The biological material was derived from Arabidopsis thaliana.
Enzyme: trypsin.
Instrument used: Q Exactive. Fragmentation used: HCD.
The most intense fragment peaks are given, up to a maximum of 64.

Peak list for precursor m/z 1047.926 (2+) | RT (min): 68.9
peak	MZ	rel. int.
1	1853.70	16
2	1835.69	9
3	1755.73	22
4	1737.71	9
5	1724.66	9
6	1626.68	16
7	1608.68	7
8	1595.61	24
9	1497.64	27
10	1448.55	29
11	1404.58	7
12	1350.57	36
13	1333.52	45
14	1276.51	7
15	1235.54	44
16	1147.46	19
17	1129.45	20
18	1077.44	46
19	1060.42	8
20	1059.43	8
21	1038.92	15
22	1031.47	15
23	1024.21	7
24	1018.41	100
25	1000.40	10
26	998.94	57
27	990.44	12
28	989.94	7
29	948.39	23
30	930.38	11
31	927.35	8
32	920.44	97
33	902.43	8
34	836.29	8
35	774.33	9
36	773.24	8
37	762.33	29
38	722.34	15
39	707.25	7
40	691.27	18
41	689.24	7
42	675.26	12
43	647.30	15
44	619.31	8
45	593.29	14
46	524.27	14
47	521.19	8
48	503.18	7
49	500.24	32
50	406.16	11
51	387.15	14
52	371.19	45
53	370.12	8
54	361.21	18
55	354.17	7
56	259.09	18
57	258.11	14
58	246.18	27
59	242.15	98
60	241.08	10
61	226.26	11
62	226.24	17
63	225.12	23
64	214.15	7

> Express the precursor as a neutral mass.
Evaluating 2 × (m/z − 1.00728) gives 2093.837 Da.

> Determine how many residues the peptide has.
Number of residues: 17.

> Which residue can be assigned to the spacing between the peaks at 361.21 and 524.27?
Gap of 163.06 observed, consistent with residue mass 163.06 for tyrosine (Y).

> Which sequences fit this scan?
#1 LQEEFDGEEPTES(ph)YDVK (99%)

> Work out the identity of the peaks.
mz,ion
246.18,y2+
361.21,y3+
524.27,y4+
691.27,y5+
1018.41,y8+
1147.46,y9+
1333.52,y11+
1448.55,y12+
1595.61,y13+
1724.66,y14+
1853.70,y15+
927.35,y15++
242.15,b2+
371.19,b3+
500.24,b4+
647.30,b5+
762.33,b6+
948.39,b8+
1077.44,b9+
1404.58,b12+
593.29,y5-H3PO4+
722.34,y6-H3PO4+
920.44,y8-H3PO4+
1000.40,y8-H2O+
1129.45,y9-H2O+
1235.54,y11-H3PO4+
1350.57,y12-H3PO4+
1497.64,y13-H3PO4+
1626.68,y14-H3PO4+
1755.73,y15-H3PO4+
1835.69,y15-H2O+
225.12,b2-NH3+
354.17,b3-NH3+
930.38,b8-H2O+
1059.43,b9-H2O+
1060.42,b9-NH3+
214.15,a2+
619.31,a5+
998.94,prec-H3PO4++
1038.92,prec-H2O++
241.08,internal-EE-H2O
258.11,internal-QE
259.09,internal-EE
387.15,internal-QEE
406.16,internal-EEF
521.19,internal-EEFD
773.24,internal-PTES(ph)YD

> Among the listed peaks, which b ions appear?
b2, b3, b4, b5, b6, b8, b9 and b12.